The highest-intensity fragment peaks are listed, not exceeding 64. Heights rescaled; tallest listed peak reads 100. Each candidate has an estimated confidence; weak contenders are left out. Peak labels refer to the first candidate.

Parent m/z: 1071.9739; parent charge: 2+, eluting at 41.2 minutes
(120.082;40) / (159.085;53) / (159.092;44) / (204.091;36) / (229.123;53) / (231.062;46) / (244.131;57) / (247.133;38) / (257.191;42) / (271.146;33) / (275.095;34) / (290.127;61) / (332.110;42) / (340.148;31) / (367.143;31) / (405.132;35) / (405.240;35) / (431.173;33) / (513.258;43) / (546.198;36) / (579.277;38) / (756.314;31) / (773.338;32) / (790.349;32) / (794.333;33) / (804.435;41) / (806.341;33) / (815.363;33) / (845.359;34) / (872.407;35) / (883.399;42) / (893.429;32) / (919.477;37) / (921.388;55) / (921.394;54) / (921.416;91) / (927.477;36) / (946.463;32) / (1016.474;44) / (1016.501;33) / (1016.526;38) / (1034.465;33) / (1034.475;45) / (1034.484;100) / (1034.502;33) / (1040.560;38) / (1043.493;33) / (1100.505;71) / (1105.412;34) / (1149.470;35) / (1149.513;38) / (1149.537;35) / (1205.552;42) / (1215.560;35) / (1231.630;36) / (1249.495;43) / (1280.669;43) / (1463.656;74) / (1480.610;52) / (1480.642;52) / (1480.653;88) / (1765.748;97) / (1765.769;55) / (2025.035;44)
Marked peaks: b(15) = 1765.748, b(8) = 921.394, y(2)-H2O = 229.123, b(13) = 1480.610, b(2) = 231.062, b(9) = 1034.475, b(9)-H2O = 1016.474, W immonium = 159.092, b(15)^2 = 883.399, internal DSE = 332.110, F immonium = 120.082, y(2) = 247.133, b(10) = 1149.513, internal SEDV = 431.173, b(14)^2 = 790.349
Candidate: DDSFDKNVLDSEDVWMVE (0.90)
Modified residues: none | Calculated monoisotopic mass: 2141.9099 Da | Mass error: +10.9 ppm | Matched intensity: 25% | Precursor neutral mass: 2141.933 Da

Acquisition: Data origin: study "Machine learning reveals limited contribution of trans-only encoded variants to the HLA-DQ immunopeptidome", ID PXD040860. This one is from Homo sapiens. Was there a digestion step? No, the peptides were measured without protease treatment. The instrument used was TripleTOF 5600.